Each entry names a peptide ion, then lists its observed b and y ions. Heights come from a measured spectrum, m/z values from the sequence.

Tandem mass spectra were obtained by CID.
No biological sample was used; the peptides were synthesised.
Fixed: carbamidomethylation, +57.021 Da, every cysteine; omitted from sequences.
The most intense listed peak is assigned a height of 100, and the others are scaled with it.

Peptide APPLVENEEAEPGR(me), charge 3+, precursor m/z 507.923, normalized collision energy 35
1179.553  2.0 b11
1050.510  6.0 b10
979.473  7.0 b9
915.417  3.0 y8
850.430  5.0 b8
725.862  2.0 y13++
721.388  1.0 b7
677.336  11.0 y12++
672.331  13.0 y6
607.345  17.0 b6
572.267  6.0 y10++
543.289  77.0 y5
522.733  1.0 y9++
478.302  17.0 b5
472.251  12.0 y4
458.212  31.0 y8++
401.190  2.0 y7++
379.234  4.0 b4
343.209  100.0 y3
336.669  5.0 y6++
272.148  4.0 y5++
246.156  6.0 y2
236.629  1.0 y4++
189.135  3.0 y1
172.108  13.0 y3++
169.097  1.0 b2

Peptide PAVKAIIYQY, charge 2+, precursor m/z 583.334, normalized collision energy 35
1068.609  2.0 y9
997.572  6.0 y8
984.588  12.0 b9
898.503  4.0 y7
856.529  31.0 b8
770.408  2.0 y6
699.371  3.0 y5
693.466  46.0 b7
492.797  100.0 b9++
473.203  22.0 y3
467.298  7.0 b5
449.755  5.0 y7++
428.768  6.0 b8++
396.261  5.0 b4
310.140  12.0 y2
290.694  9.0 b6++
268.166  6.0 b3
182.081  5.0 y1
169.097  2.0 b2

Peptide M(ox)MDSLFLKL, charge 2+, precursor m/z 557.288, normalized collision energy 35
982.474  15.0 b8
966.533  8.0 y8
854.379  100.0 b7
835.492  69.0 y7
741.295  27.0 b6
720.465  29.0 y6
633.433  9.0 y5
594.226  15.0 b5
520.349  44.0 y4
491.740  51.0 b8++
483.770  6.0 y8++
481.142  9.0 b4
418.250  2.0 y7++
394.110  21.0 b3
373.281  30.0 y3
279.083  21.0 b2
260.678  12.0 y4++
260.197  58.0 y2

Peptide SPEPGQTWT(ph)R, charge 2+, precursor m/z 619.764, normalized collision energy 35
1064.408  1.0 b9
1054.435  3.0 y8
925.393  100.0 y7
883.394  7.0 b8
828.340  25.0 y6
771.319  2.0 y5
697.315  6.0 b7
643.260  21.0 y4
596.267  18.0 b6
576.248  17.0 y9++
542.212  12.0 y3
527.721  17.0 y8++
468.209  7.0 b5
463.200  28.0 y7++
414.674  30.0 y6++
411.187  8.0 b4
386.163  3.0 y5++
356.133  4.0 y2
314.135  53.0 b3
185.092  10.0 b2
175.119  3.0 y1

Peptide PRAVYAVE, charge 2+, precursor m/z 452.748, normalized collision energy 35
757.436  100.0 b7
658.367  49.0 b6
651.335  8.0 y6
587.330  54.0 b5
580.298  3.0 y5
481.229  24.0 y4
424.267  51.0 b4
404.222  2.0 y7++
379.221  50.0 b7++
329.687  30.0 b6++
325.198  4.0 b3
318.166  21.0 y3
294.169  7.0 b5++
254.161  10.0 b2
247.129  20.0 y2
148.060  31.0 y1

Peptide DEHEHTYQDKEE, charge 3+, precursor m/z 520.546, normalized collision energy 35
1155.434  4.9 b9
912.395  12.2 y7
811.347  14.6 y6
749.285  7.3 b6
706.789  21.9 b11++
658.281  48.8 y10++
648.284  73.2 y5
642.268  17.1 b10++
589.752  14.6 y9++
578.221  14.6 b9++
525.230  2.4 y8++
520.707  4.9 b8++
511.178  97.6 b4
456.701  100.0 y7++
406.177  19.5 y6++
405.198  4.9 y3
382.136  14.6 b3
375.146  19.5 b6++
324.645  7.3 y5++
277.103  7.3 y2
245.077  4.9 b2